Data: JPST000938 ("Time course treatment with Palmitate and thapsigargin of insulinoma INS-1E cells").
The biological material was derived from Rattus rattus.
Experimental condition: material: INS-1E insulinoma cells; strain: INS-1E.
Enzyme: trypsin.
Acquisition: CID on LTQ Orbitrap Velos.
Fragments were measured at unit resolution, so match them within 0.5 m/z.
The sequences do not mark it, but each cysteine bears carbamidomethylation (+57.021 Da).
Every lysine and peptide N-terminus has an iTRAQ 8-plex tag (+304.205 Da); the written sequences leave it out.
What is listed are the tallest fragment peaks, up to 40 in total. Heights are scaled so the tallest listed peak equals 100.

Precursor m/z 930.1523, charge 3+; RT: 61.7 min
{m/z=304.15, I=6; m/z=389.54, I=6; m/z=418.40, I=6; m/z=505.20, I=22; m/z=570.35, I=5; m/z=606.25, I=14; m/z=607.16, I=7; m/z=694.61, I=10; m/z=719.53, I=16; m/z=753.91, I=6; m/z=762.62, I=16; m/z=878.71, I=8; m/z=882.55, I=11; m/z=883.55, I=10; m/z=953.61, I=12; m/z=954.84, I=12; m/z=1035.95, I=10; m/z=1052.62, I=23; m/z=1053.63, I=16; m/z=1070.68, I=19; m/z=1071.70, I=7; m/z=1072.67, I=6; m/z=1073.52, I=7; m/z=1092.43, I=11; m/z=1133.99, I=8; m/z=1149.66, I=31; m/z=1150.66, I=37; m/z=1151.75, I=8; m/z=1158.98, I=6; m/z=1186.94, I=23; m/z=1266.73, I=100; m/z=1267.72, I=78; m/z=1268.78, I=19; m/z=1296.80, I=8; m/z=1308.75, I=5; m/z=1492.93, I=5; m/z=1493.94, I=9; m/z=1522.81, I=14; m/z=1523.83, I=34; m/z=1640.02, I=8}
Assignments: y3 +ENR (418.40) | y4 +S (505.20) | y5 +T (606.25) | y6 +L (719.53) | y7 +Y (882.55) | y8 +A (953.61) | y9 +V (1052.62) | y10 +P (1149.66) | y11 +F (1296.80) | y13 +PE (1522.81) | b3 +YIL (694.61) | b7 (1070.68) | b9 +PV (1266.73) | b11 +PE (1492.93) | b12 +F (1640.02) | b16(2+) (1035.95) | b17(2+) +L (1092.43) | b8-17 (1150.66) | y5 isotope (607.16) | y9 isotope (1053.63) | b7 isotope (1071.70) | b8-17 isotope (1151.75) | b9 isotope (1267.72)
Suggested sequence: YILSDSSPVPEFPVAYLTSENR (99%)
Mods: only the fixed ones
Theoretical neutral mass: 2787.4274 Da
Cleavages seen: 12 of 21
Protein match: Carnitine O-palmitoyltransferase 2, mitochondrial (Cpt2, P18886)
Location: 275-296
Measured neutral mass: 2787.435 Da
Residues whose order the peaks leave open: Y1-L3, S4-S7, P8-V9, P10-E11, E20-R22